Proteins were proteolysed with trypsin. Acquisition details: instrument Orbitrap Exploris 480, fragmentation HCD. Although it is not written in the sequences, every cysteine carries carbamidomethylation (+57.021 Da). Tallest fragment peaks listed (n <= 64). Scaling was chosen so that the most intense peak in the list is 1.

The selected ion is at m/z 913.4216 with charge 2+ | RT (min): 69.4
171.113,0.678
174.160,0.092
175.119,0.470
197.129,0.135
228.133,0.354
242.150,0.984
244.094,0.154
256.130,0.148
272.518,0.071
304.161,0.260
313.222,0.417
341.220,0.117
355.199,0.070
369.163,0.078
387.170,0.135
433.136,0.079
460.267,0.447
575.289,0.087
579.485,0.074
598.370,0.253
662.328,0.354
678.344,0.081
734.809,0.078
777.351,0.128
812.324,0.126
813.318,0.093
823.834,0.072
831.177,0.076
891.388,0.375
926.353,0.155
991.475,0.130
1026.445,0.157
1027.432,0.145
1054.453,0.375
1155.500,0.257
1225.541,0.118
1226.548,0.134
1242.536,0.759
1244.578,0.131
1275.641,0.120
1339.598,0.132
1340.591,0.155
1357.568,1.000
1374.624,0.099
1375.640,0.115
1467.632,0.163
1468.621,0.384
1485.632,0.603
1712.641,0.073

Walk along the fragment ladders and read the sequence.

The precursor has m/z 913.4216 and charge 2+, which gives a neutral mass of 1824.829 Da.

Series: y; read from: C-terminus; start: water plus a proton (19.018):
y1 175.119: +156.101 = R
y3 460.267: +285.148 = a gap consistent with E + R, or V + W
y4 575.289: +115.022 = D
y5 662.328: +87.039 = S
y6 777.351: +115.023 = D
y7 891.388: +114.037 = N
y8 1054.453: +163.065 = Y
y9 1155.500: +101.047 = T
y10 1242.536: +87.036 = S
y11 1357.568: +115.032 = D
y12 1485.632: +128.064 = Q
Beyond the last y ion, up to the whole peptide (MH+): 340.20 = an open gap

b series, N-terminal residue first, counted from a proton (1.007):
b2 171.113: +170.106 = a gap consistent with A + V, or G + L/I
b3 242.150: +71.037 = A
b4 341.220: +99.070 = V

That gives <170.106>AVQDSTYNDSD<285.148>R; these steps do not settle the rest.

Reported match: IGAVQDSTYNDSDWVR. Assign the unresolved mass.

- IG: calculated 170.106, observed 170.106
- WV: calculated 285.148, observed 285.148
Calculated mass 1824.828 Da; observed 1824.829 Da.

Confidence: 99%
Assignments:
  175.119 y1 +R
  460.267 y3 +WV
  575.289 y4 +D
  662.328 y5 +S
  777.351 y6 +D
  891.388 y7 +N
  1054.453 y8 +Y
  1155.500 y9 +T
  1242.536 y10 +S
  1357.568 y11 +D
  1485.632 y12 +Q
  171.113 b2 +IG
  242.150 b3 +A
  341.220 b4 +V
  1467.632 y12-H2O
  1468.621 y12-NH3
  734.809 y12-NH3^2
  313.222 a4
  228.133 internal VQ
  244.094 internal QD